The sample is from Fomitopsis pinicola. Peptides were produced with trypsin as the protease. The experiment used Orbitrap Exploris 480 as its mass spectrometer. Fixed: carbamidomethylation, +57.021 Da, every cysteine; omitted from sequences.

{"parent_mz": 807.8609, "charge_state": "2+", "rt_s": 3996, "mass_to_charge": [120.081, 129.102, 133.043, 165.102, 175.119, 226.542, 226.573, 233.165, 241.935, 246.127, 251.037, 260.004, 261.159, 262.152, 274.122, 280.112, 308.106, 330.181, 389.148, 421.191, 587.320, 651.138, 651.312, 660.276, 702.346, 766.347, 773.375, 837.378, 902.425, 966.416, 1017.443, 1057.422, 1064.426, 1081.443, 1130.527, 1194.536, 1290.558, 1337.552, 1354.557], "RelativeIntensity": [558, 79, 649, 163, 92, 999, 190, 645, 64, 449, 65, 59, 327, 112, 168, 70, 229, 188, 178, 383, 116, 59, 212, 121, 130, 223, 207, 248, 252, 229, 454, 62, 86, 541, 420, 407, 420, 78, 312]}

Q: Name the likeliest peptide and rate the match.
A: IFCLDEADEM(+15.99)LSR
Conf.: 99%

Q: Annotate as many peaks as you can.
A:
Imm-F: 120.08
Imm-C(cam): 133.04
y1: 175.12
a2: 233.17
int(CL-CO): 246.13
b2: 261.16
y2: 262.15
int(CL): 274.12
int(FC-CO): 280.11
int(FC): 308.11
int(CLD): 389.15
b3: 421.19
y5: 651.31
y6-CH4SO: 702.35
y6: 766.35
y7-CH4SO: 773.38
y7: 837.38
y8-CH4SO: 902.43
y8: 966.42
y9-CH4SO: 1017.44
y9-NH3: 1064.43
y9: 1081.44
y10-CH4SO: 1130.53
y10: 1194.54
y11-CH4SO: 1290.56
y11-NH3: 1337.55
y11: 1354.56

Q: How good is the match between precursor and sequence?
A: That is an error of +0.4 ppm, since the calculated m/z is 807.8605.